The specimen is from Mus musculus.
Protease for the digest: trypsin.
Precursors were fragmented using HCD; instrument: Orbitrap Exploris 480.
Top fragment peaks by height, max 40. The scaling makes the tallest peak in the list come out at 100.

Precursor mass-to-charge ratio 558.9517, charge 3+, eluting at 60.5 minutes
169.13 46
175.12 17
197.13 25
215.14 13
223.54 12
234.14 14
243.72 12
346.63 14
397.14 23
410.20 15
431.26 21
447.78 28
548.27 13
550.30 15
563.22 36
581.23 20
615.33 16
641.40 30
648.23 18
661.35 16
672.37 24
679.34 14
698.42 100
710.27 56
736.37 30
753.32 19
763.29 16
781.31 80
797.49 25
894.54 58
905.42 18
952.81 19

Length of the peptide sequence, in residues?
It contains 17 residues.

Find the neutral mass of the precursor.
The neutral mass is 1673.833 Da, from (m/z − 1.00728) × 3.

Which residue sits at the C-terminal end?
Lysine, K.

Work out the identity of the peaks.
431.26 y4, 641.40 y6, 698.42 y7, 797.49 y8, 894.54 y9, 447.78 y9^2+, 397.14 b4, 581.23 b6, 710.27 b7, 781.31 b8, 563.22 b6-H2O, 346.63 b7-H2O^2+, 763.29 b8-H2O, 753.32 a8, 169.13 internal PV-CO, 197.13 internal PV

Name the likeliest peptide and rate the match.
HGDSPSEAPVGPLGQVK
Probability: 99%